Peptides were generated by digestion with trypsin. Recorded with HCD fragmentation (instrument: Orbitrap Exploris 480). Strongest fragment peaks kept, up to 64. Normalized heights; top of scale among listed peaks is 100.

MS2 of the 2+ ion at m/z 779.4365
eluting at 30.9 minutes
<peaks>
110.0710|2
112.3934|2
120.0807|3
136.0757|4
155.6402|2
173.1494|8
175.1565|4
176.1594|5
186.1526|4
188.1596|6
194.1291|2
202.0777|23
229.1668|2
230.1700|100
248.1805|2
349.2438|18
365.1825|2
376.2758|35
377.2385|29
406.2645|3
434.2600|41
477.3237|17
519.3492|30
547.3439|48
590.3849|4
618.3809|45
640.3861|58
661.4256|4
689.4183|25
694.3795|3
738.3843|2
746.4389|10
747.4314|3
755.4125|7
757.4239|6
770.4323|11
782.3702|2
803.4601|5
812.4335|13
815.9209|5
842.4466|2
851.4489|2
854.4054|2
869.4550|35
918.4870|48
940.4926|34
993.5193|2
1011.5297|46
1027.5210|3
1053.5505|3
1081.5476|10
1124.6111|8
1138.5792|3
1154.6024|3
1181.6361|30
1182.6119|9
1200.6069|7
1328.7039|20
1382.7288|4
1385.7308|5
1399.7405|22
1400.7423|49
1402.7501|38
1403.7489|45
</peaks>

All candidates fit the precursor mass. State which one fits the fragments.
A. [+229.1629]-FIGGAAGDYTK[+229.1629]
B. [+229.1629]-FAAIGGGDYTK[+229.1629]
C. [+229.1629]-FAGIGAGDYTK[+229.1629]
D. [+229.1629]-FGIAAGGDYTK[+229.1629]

It's D: [+229.1629]-FGIAAGGDYTK[+229.1629]. Matched b and y ions per candidate: 14 for A, 14 for B, 14 for C and 19 for D.

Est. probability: 0.99
Ions assigned: 230.1700 [whole tag]; 640.3861 [y3]; 918.4870 [b8]; 547.3439 [b3]; 1011.5297 [y8]; 618.3809 [b4]; 434.2600 [b2]; 376.2758 [y1]; 869.4550 [y6]; 940.4926 [y7]; 519.3492 [a3]; 1181.6361 [y10]; 377.2385 [b1]; 689.4183 [b5]; 349.2438 [a1]; 477.3237 [y2]; 812.4335 [y5]; 770.4323 [precursor-18^2]; 1081.5476 [b9]; 746.4389 [b6]; 1124.6111 [y9]; 755.4125 [y4]; 803.4601 [b7]; 590.3849 [a4]; 661.4256 [a5]; 136.0757 [immonium Y]; 1053.5505 [a9]; 406.2645 [a2]; 120.0807 [immonium F]; 851.4489 [y6-18]; 993.5193 [y8-18]; 738.3843 [y4-17]